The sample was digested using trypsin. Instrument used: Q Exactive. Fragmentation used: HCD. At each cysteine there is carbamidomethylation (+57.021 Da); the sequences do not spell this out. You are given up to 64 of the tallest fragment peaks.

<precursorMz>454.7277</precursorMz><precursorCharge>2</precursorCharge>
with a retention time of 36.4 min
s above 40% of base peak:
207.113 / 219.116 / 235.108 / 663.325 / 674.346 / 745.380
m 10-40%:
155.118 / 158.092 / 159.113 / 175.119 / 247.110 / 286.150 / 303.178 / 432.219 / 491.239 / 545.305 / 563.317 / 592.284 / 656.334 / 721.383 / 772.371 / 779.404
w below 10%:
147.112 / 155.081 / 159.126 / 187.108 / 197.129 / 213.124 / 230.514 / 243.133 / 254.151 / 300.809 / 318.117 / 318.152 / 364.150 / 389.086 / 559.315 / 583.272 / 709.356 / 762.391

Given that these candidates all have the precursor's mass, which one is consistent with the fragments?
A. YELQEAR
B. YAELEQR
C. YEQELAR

The answer is YAELEQR, option B. Matched b and y ions stand at 2 for A, 8 for B and 2 for C.

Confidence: 99%
Peak labels: 175.12 (y1), 303.18 (y2), 432.22 (y3), 545.31 (y4), 674.35 (y5), 745.38 (y6), 235.11 (b2), 364.15 (b3), 158.09 (y1-NH3), 286.15 (y2-NH3), 656.33 (y5-H2O), 207.11 (a2), 243.13 (internal EL)
Probable co-eluting peptide: M(ox)VATGVCR, 2+, precursor 455.22. Ions: 247.11 (b2), 491.24 (y4), 592.28 (y5), 663.33 (y6), 762.39 (y7)